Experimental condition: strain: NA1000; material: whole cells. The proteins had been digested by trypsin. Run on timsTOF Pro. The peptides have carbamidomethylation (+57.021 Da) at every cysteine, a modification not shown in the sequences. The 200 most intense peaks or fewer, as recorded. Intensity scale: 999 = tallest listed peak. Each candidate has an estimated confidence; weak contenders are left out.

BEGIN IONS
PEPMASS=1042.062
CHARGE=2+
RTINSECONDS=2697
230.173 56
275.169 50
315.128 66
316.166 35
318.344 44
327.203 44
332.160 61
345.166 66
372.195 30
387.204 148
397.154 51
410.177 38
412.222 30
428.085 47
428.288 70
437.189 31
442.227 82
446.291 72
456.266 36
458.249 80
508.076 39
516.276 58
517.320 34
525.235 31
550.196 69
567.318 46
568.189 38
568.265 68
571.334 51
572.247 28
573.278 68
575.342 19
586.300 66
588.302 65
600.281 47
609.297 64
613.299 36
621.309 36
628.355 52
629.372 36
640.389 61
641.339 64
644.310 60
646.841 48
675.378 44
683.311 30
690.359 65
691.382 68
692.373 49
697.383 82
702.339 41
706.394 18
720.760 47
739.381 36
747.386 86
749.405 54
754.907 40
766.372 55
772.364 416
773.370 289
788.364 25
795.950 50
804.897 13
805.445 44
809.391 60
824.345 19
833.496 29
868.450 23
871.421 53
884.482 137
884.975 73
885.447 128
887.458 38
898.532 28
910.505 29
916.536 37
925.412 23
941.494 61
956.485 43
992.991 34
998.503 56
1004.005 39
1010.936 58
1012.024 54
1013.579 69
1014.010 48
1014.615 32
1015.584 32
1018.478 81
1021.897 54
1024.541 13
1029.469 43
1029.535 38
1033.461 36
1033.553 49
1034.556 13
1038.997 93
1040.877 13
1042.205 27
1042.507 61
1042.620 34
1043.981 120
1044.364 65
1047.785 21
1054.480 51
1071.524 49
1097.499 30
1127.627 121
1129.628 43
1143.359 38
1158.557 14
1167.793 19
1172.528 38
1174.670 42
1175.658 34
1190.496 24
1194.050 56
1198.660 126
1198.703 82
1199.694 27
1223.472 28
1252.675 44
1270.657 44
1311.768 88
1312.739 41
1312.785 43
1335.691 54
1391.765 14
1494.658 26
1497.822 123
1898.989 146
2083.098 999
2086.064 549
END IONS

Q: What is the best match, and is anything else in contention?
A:
* ALMAAQN(deam)AIANPLLDEVSLK [very high]

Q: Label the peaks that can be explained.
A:
- int(AQN(deam)), 315.128
- b3, 316.166
- b4, 387.204
- y4-H2O, 428.288
- y4, 446.291
- b5, 458.249
- y5, 575.342
- b6, 586.300
- b7-H2O, 683.311
- y6, 690.359
- y14²⁺, 749.405
- b8, 772.364
- b8+i, 773.370
- y17²⁺, 884.482
- b9, 885.447
- y8-H2O, 898.532
- y8, 916.536
- y18-NH3²⁺, 941.494
- b10, 956.485
- y9, 1013.579
- precursor-NH3²⁺, 1033.553
- y10, 1127.627
- y11, 1198.660
- y12, 1311.768
- y14, 1497.822
- y18, 1898.989
- precursor, 2083.098

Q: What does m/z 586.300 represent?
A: m/z 586.300: b6, the first 6 residues (ALMAAQ), charge 1+.

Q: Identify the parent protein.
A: Cell division protein FtsZ (ftsZ, B8H080), residues 240 to 259.